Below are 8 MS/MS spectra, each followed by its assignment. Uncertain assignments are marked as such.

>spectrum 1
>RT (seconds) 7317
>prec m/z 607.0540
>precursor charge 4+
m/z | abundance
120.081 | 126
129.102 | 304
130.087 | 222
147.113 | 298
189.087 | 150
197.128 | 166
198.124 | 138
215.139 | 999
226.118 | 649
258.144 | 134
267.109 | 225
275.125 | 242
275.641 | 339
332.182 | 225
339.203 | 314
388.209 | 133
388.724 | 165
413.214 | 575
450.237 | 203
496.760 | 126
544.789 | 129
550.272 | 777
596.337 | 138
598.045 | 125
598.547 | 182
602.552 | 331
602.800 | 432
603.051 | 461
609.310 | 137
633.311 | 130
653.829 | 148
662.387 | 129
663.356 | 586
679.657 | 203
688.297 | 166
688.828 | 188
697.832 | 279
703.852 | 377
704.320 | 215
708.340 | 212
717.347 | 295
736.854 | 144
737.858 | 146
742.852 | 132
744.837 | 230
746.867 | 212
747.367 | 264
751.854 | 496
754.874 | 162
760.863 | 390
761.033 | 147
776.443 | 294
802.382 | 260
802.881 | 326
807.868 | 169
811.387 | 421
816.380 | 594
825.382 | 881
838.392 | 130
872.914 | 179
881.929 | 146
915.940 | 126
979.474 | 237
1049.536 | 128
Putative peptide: ELPQLVASVIESESEILHHEK with a calcium ion in place of two protons (+37.947 Da); the site is not settled (90%)
Ions assigned: y1-H2O = 129.102; y1-NH3 = 130.087; y1 = 147.113; a2 = 215.139; y2-H2O = 258.144; y4++ = 275.641; y5++ = 332.182; internal LPQ = 339.203; internal LHH = 388.209; y6++ = 388.724; y3 = 413.214; b4-H2O = 450.237; y8++ = 496.760; y4 = 550.272; internal PQLVAS = 596.337; prec-H2O++++ = 602.552; prec-NH3++++ = 602.800; prec-NH3++++ iso1 = 603.051; b6-H2O = 662.387; y5 = 663.356; y11++ = 688.297; b19+++ = 717.347; y12++ = 744.837; y6 = 776.443; y17++ = 979.474

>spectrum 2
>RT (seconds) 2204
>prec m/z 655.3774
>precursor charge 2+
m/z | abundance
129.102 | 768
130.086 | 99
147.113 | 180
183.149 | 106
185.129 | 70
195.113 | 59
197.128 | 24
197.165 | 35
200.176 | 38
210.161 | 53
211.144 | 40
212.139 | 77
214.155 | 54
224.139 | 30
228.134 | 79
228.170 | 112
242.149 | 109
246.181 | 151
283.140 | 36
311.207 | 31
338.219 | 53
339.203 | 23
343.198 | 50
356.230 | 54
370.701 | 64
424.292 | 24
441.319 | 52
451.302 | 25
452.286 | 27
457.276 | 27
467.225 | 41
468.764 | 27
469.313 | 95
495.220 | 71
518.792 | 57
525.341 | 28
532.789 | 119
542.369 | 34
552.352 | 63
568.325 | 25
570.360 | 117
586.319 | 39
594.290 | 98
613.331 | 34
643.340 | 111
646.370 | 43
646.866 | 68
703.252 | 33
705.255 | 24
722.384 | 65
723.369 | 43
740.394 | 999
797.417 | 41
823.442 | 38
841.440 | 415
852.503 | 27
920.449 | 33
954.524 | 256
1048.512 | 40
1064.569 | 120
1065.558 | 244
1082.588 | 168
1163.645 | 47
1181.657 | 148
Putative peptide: KVQLTPGQT[Dehydrated]EVK (75%); KVQLTPGQTE[Dehydrated]VK (15%)
Ions assigned for the first candidate: y1-H2O = 129.102; y1-NH3 = 130.086; y1 = 147.113; a2 = 200.176; b2-H2O = 210.161; b2-NH3 = 211.144; internal QL-CO = 214.155; internal VQ = 228.134; b2 = 228.170; internal QL = 242.149; y2 = 246.181; internal PGQ = 283.140; b3-H2O = 338.219; b3-NH3 = 339.203; internal QLT = 343.198; b3 = 356.230; y7++ = 370.701; a4 = 441.319; b4-H2O = 451.302; b4-NH3 = 452.286; y9-H2O++ = 468.764; b4 = 469.313; internal PGQT[Dehydrated]E = 495.220; b10++ = 532.789; a5 = 542.369; b5-H2O = 552.352; b5 = 570.360; y5 = 586.319; internal PGQT[Dehydrated]EV = 594.290; y6 = 643.340; prec-H2O++ = 646.370; prec-NH3++ = 646.866; y7-H2O = 722.384; y7-NH3 = 723.369; y7 = 740.394; y8 = 841.440; y9 = 954.524; b10 = 1064.569; y10-NH3 = 1065.558; y10 = 1082.588; b11 = 1163.645; y11 = 1181.657

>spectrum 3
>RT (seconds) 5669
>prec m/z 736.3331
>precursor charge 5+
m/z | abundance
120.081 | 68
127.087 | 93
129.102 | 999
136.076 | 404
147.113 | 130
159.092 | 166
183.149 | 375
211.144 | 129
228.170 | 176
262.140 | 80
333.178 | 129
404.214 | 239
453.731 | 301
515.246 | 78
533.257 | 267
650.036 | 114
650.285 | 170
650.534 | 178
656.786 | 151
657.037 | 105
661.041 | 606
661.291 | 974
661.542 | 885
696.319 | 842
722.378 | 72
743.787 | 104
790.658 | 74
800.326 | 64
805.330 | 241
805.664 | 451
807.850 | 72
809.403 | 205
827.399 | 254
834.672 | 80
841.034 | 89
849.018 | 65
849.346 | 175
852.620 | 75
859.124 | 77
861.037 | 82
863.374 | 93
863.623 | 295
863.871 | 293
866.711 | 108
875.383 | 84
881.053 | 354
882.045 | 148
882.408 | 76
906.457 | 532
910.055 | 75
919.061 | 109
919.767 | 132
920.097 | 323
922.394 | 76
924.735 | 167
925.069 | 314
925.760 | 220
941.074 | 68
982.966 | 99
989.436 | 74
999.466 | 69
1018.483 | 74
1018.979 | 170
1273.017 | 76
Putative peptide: no confident match

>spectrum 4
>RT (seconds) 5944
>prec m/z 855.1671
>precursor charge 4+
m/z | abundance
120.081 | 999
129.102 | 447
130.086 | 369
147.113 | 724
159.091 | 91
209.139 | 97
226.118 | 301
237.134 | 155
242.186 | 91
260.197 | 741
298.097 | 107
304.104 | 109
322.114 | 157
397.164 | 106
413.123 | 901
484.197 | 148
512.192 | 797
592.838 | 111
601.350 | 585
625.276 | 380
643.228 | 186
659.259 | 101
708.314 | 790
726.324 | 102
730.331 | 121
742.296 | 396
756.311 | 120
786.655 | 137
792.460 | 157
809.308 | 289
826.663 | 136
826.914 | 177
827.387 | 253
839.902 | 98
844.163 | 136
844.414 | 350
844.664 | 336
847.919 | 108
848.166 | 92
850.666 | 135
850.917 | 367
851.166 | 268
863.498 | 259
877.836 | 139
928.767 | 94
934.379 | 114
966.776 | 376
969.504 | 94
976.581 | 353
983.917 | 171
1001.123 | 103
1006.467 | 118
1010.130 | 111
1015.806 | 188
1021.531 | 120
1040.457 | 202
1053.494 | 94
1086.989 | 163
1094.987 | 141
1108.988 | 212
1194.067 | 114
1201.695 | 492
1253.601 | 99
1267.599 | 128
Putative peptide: DC[Carbamidomethyl]HVLTFSSSGSVSDHLVLHPQLATGNFIIK with a calcium ion in place of two protons (+37.947 Da) (unlocalised) (90%)
Ions assigned: Imm-F = 120.081; y1-H2O = 129.102; y1-NH3 = 130.086; y1 = 147.113; internal HV-CO = 209.139; internal PQ = 226.118; internal HV = 237.134; y2-H2O = 242.186; y2 = 260.197; internal C[Carbamidomethyl]H = 298.097; internal C[Carbamidomethyl]HV = 397.164; b3 = 413.123; a4 = 484.197; b4 = 512.192; y11-NH3++ = 592.838; y11++ = 601.350; b5 = 625.276; b6-H2O = 708.314; b6 = 726.324; y7 = 792.460; b15++ = 809.308; prec-H2O++++ = 850.666; prec-NH3++++ = 850.917; prec-NH3++++ iso1 = 851.166; y8 = 863.498; b16++ = 877.836; b26+++ = 928.767; b17++ = 934.379; b27+++ = 966.776; y27+++ = 969.504; y9 = 976.581; b18++ = 983.917; b28+++ = 1015.806; b19++ = 1040.457; b29+++ = 1053.494; b20++ = 1108.988; y11 = 1201.695

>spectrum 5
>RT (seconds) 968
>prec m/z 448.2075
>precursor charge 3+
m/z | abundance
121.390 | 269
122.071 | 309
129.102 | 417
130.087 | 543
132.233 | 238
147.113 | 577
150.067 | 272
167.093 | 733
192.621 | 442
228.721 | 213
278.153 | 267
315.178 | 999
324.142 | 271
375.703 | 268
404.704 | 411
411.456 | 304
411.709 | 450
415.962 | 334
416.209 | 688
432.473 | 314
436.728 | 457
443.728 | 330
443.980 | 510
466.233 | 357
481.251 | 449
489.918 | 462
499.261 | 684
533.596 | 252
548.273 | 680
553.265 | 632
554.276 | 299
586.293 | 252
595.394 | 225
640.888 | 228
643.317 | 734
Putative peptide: [Carbamidomethyl]-RTPSSGM[Oxidation]SSTMK (75%)
Ions assigned: y1-H2O = 129.102; y1-NH3 = 130.087; y1 = 147.113; y2 = 278.153; b2 = 315.178; y4 = 466.233; b4-H2O = 481.251; b4 = 499.261; y5 = 553.265; b5 = 586.293; b6 = 643.317

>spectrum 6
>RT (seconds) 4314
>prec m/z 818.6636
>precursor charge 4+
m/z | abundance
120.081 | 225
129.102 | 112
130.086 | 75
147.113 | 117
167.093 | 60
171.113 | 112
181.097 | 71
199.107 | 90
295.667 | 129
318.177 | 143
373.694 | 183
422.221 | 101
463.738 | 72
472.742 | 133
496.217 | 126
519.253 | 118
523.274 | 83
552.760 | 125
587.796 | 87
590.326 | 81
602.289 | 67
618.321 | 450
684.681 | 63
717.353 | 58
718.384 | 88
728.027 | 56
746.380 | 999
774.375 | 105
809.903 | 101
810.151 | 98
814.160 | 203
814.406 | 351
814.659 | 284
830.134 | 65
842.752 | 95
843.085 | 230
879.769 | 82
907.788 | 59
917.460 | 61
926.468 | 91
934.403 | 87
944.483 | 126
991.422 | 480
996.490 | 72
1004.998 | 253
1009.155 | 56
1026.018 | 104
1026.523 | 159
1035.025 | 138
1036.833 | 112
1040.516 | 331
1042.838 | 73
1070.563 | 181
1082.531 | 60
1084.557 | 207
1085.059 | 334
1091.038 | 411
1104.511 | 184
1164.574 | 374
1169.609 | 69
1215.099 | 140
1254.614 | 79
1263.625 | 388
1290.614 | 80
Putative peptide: SSRTSVQPTFTASQYRALSVLGC[Carbamidomethyl]GH[Carbamidomethyl]TSSTK (90%)
Ions assigned: Imm-F = 120.081; y1-H2O = 129.102; y1-NH3 = 130.086; y1 = 147.113; internal LG = 171.113; internal PT-H2O = 181.097; internal PT = 199.107; b7++ = 373.694; y4 = 422.221; b9-H2O++ = 463.738; b9++ = 472.742; y9++ = 496.217; b5 = 519.253; y5 = 523.274; y10++ = 552.760; b11-H2O++ = 587.796; a6 = 590.326; y11++ = 602.289; b6 = 618.321; y6 = 717.353; a7 = 718.384; b7 = 746.380; y7 = 774.375; prec-H2O++++ = 814.160; prec-NH3++++ = 814.406; prec-NH3++++ iso1 = 814.659; y23+++ = 842.752; y23+++ iso1 = 843.085; b9-H2O = 926.468; y8 = 934.403; b9 = 944.483; y9 = 991.422; y18-NH3++ = 996.490; y18++ = 1004.998; b19-H2O++ = 1026.018; b19-H2O++ iso1 = 1026.523; b19++ = 1035.025; y19++ = 1040.516; y20-NH3++ = 1082.531; b20++ = 1084.557; b20++ iso1 = 1085.059; y20++ = 1091.038; y10 = 1104.511; y21++ = 1164.574; b22++ = 1169.609; y22++ = 1215.099; y23-H2O++ = 1254.614; b12 = 1263.625; y12 = 1290.614

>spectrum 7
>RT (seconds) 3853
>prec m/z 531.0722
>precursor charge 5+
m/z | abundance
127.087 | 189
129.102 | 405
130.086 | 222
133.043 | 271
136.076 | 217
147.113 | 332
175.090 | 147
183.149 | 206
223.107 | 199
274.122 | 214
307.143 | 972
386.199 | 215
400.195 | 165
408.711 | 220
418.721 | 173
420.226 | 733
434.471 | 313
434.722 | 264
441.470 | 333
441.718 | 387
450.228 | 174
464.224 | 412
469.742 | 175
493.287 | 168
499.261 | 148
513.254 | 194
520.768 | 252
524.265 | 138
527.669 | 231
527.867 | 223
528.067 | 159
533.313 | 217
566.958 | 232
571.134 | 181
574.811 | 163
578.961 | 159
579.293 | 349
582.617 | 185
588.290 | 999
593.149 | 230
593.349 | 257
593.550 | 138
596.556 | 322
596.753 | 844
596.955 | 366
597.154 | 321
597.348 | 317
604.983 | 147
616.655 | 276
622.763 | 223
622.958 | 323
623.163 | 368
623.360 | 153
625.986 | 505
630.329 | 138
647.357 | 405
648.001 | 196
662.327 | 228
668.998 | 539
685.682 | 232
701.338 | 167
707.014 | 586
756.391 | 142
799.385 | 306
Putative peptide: [Carbamidomethyl]-ADRVYHQLM[Oxidation]GHRPQLENLLC[Carbamidomethyl]K (65%)
Ions assigned: y1-H2O = 129.102; y1-NH3 = 130.086; Imm-C(cam) = 133.043; Imm-Y = 136.076; y1 = 147.113; internal LC[Carbamidomethyl] = 274.122; y2 = 307.143; b3 = 400.195; y3 = 420.226; b7++ = 464.224; b4 = 499.261; b12+++ = 513.254; b8++ = 520.768; prec-NH3^5 = 527.669; prec-NH3^5 iso1 = 527.867; prec-NH3^5 iso2 = 528.067; y4 = 533.313; b14+++ = 588.290; b15+++ = 625.986; y5-NH3 = 630.329; y5 = 647.357; b5 = 662.327; b16+++ = 668.998; b17+++ = 707.014; b6 = 799.385

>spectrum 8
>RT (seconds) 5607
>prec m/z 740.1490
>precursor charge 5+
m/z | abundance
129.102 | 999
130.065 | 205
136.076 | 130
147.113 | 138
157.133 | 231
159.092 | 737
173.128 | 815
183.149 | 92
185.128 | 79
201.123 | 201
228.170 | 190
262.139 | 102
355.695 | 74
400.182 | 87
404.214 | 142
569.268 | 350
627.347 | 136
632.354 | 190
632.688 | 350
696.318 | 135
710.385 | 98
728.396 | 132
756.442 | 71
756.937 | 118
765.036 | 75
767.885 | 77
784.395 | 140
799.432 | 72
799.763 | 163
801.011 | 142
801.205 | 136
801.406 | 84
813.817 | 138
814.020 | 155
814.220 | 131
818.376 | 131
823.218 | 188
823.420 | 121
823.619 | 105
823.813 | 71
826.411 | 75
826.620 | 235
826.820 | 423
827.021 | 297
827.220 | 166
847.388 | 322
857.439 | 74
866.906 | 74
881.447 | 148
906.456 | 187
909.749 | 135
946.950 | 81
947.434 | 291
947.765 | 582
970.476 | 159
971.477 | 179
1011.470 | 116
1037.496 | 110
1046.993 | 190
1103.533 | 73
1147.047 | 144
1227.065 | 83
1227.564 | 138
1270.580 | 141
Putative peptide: KVPTSNTEGGWSC[Carbamidomethyl]SLAEYIRH[Carbamidomethyl]NDMPIYEAADK (55%); KVPTSNTEGGWSC[Carbamidomethyl]SLAEYIRHND[Carbamidomethyl]MPIYEAADK (10%)
Ions assigned for the first candidate: y1-H2O = 129.102; Imm-Y = 136.076; y1 = 147.113; Imm-W = 159.092; b2 = 228.170; y2 = 262.139; b7-H2O++ = 355.695; internal PTSN = 400.182; y4 = 404.214; b6 = 627.347; y6 = 696.318; b7-H2O = 710.385; b7 = 728.396; y19+++ = 765.036; y20+++ = 818.376; y21+++ = 847.388; b8 = 857.439; y8 = 906.456; y15++ = 946.950; y24+++ = 947.434; y24+++ iso1 = 947.765; b10 = 971.477; y16++ = 1011.470; y9 = 1037.496; y17++ = 1046.993; y18++ = 1103.533; y19++ = 1147.047; y20++ = 1227.065; b12-NH3 = 1227.564; y21++ = 1270.580

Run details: enzyme=trypsin. Acquisition details: instrument Orbitrap Exploris 480, fragmentation HCD.